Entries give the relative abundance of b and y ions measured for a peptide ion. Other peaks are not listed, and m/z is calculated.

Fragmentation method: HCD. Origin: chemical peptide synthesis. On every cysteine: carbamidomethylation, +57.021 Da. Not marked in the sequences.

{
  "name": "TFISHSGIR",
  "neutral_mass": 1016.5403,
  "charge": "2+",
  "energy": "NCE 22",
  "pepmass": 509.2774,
  "ions": {"249.12": [1000, "b2"],"385.22": [1000, "y7^2"],"656.35": [1000, "y6"],"769.43": [667, "y7"]}
}

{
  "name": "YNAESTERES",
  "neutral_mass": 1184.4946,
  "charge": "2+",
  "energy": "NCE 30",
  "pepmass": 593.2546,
  "ions": {"278.11": [670, "b2"],"349.15": [210, "b3"],"391.19": [80, "y3"],"478.19": [50, "b4"],"520.24": [70, "y4"],"621.28": [200, "y5"],"708.32": [780, "y6"],"837.36": [510, "y7"],"908.40": [1000, "y8"],"1022.44": [250, "y9"]}
}

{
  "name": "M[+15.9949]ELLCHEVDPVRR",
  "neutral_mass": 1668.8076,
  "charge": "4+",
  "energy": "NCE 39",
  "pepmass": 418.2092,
  "ions": {"175.12": [310, "y1"],"264.17": [1000, "y4^2"],"277.09": [20, "b2"],"331.22": [20, "y2"],"390.17": [20, "b3"],"430.29": [20, "y3"],"435.74": [60, "y7^2"],"504.27": [70, "y8^2"],"527.34": [150, "y4"],"584.29": [40, "y9^2"]}
}

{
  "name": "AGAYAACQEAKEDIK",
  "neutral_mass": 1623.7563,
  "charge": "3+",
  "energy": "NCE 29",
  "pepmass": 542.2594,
  "ions": {"129.07": [210, "b2"],"147.11": [130, "y1"],"200.10": [180, "b3"],"260.20": [440, "y2"],"363.17": [50, "b4"],"375.22": [30, "y3"],"434.20": [30, "b5"],"480.75": [20, "y8^2"],"504.27": [40, "y4"],"560.77": [220, "y9^2"],"596.29": [530, "y10^2"],"631.81": [1000, "y11^2"],"683.29": [10, "b13^2"],"703.40": [80, "y6"],"713.34": [670, "y12^2"],"748.86": [220, "y13^2"],"777.37": [270, "y14^2"],"832.44": [90, "y7"],"960.50": [90, "y8"],"1120.53": [90, "y9"],"1121.50": [30, "b11"],"1191.57": [60, "y10"],"1262.60": [30, "y11"]}
}

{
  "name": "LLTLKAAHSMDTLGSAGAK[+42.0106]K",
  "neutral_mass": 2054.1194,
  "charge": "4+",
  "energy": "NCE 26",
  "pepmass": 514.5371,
  "ions": {"147.11": [200, "y1"],"223.14": [30, "y4^2"],"227.18": [230, "b2"],"258.66": [120, "y5^2"],"302.18": [30, "y6^2"],"317.22": [160, "y2"],"328.22": [30, "b3"],"388.26": [100, "y3"],"428.23": [40, "b12^3"],"445.28": [1000, "y4"],"516.31": [340, "y5"],"591.32": [410, "b11^2"],"603.35": [140, "y6"],"641.84": [560, "b12^2"],"660.37": [310, "y7"],"698.39": [90, "b13^2"],"726.90": [200, "b14^2"],"770.41": [90, "b15^2"]}
}

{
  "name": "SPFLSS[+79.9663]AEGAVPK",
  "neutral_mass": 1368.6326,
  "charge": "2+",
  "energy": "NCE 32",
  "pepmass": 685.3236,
  "ions": {"147.11": [240, "y1"],"185.09": [300, "b2"],"244.17": [1000, "y2"],"332.16": [480, "b3"],"343.23": [80, "y3"],"445.24": [170, "b4"],"471.29": [100, "y5"],"641.81": [70, "y12^2"],"671.37": [60, "y7"],"838.37": [60, "y8"],"925.40": [80, "y9"],"1038.49": [130, "y10"],"1185.56": [60, "y11"]}
}

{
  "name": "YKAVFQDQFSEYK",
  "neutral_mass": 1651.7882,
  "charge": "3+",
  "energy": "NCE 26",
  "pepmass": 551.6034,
  "ions": {"147.11": [90, "y1"],"263.63": [10, "y4^2"],"292.17": [250, "b2"],"305.17": [50, "b5^2"],"310.18": [350, "y2"],"337.16": [90, "y5^2"],"363.20": [70, "b3"],"369.20": [150, "b6^2"],"401.19": [40, "y6^2"],"426.72": [240, "b7^2"],"439.22": [80, "y3"],"458.71": [30, "y7^2"],"462.27": [320, "b4"],"490.75": [70, "b8^2"],"522.74": [60, "y8^2"],"526.25": [730, "y4"],"564.28": [20, "b9^2"],"596.27": [170, "y9^2"],"609.34": [250, "b5"],"673.32": [1000, "y5"],"737.40": [110, "b6"],"745.37": [90, "y12^2"],"801.38": [240, "y6"],"852.43": [170, "b7"],"916.40": [580, "y7"],"980.48": [100, "b8"],"1044.46": [50, "y8"],"1191.53": [20, "y9"]}
}